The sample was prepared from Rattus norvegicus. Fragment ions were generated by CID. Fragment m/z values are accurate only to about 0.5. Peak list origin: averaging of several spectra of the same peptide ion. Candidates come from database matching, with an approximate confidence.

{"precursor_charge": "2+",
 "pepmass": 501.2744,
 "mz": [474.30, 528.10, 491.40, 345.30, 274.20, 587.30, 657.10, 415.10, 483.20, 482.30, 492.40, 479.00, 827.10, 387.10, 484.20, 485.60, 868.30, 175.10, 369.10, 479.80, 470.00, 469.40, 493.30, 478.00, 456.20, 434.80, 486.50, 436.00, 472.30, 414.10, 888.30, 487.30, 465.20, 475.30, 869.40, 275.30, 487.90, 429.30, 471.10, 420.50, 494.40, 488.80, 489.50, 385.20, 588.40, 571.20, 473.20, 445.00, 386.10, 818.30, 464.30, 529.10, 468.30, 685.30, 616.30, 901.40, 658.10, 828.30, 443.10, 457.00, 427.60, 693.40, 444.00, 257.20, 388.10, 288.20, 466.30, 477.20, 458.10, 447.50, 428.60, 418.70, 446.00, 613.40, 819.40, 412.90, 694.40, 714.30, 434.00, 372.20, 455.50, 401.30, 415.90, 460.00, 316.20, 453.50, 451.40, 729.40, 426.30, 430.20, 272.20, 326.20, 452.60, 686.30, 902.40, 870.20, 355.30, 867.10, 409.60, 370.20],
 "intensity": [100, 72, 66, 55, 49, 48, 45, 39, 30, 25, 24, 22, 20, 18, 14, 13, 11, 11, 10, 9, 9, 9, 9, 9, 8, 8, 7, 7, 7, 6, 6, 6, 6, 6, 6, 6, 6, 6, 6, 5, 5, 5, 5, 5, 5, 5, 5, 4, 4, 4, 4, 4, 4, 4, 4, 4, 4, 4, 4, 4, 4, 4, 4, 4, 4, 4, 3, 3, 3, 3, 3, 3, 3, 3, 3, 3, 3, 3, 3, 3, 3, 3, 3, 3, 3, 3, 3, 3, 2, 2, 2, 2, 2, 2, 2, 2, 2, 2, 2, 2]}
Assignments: 175.10 -> y1 | 288.20 -> y2 | 345.30 -> y3 | 387.10 -> a3 | 415.10 -> b3 | 456.20 -> y4-H2O | 474.30 -> y4 | 475.30 -> y4 isotope | 528.10 -> b4 | 529.10 -> b4 isotope | 587.30 -> y5 | 588.40 -> y5 isotope | 657.10 -> b5 | 658.10 -> b5 isotope | 714.30 -> b6
Leading candidate: EVWIEGLR, probability 0.95
Molecular formula: C46H72N12O13; Calculated monoisotopic mass: 1000.5342 Da; Share of listed intensity explained: 41%; Bonds covered: 5 of 7; Protein: Short transient receptor potential channel 2 (Trpc2, Q9R283); Protein positions: 719-726; Residues the ladder does not order: E1-W3